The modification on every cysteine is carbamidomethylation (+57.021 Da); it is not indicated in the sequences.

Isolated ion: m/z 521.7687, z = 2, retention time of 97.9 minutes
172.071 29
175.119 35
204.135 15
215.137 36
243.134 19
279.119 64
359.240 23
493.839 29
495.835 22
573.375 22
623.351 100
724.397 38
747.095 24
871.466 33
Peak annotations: 623.351 -> y5; 724.397 -> y6; 175.119 -> y1; 871.466 -> y7; 172.071 -> b2; 359.240 -> y3
Suggested sequence: GNFTTYAIR, 99%
PTMs: none; Formula: C47H71N13O14; Monoisotopic mass: 1041.5243 Da; Error: -1.4 ppm; Matched intensity: 53%; Bonds covered: 5 of 8; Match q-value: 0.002; Measured neutral mass: 1041.523 Da; Order taken from the database: G1-N2, T5-Y6, A7-I8

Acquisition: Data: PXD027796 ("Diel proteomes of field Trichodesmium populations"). Protease used: trypsin. MS used: Q Exactive HF.